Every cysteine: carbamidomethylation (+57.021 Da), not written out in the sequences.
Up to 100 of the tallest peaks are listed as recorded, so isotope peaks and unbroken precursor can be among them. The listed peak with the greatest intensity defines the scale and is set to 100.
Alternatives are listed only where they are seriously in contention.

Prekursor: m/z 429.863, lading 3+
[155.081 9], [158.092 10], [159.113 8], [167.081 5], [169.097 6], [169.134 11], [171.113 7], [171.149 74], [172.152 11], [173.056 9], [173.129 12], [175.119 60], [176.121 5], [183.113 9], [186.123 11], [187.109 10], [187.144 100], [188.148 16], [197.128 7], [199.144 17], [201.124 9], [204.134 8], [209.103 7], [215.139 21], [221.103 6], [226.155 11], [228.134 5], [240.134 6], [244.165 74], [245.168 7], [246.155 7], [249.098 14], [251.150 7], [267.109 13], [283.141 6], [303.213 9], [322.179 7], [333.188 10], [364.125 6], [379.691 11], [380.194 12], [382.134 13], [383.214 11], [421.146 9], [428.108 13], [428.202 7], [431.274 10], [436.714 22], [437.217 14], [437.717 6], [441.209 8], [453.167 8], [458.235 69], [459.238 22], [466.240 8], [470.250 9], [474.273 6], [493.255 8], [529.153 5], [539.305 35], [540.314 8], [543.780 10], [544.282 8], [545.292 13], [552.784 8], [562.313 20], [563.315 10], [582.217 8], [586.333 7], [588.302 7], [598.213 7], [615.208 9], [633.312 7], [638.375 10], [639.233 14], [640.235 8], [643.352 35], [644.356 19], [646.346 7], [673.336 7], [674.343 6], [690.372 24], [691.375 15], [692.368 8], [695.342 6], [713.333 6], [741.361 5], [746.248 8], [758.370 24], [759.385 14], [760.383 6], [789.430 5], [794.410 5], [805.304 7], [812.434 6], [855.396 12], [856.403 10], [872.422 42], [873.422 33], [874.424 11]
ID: GDMGDSSVGVHAR (probable, 90%)
Modified residues: none; Elemental formula: C50H82N18O20S; Cleavage: one end was not made by the enzyme; Residues whose order the peaks leave open: G1-D2, M3-D5, G9-V10
Ion assignments: y1-NH3 (158.092), b2 (173.056), y1 (175.119), y1 M+1 (176.121), y2 (246.155), y3 (383.214), y5 (539.305), y5 M+1 (540.314), y6 (638.375), y8 (812.434)

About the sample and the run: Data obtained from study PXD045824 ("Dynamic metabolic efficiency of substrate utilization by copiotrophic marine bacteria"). Organisms in this study: Alteromonas macleodii and Ruegeria pomeroyi DSS-3. Conditions of this sample: strain: DSS-3; material: cells; medium: glucose + acetate. Cleaved with trypsin. Run on Orbitrap Fusion.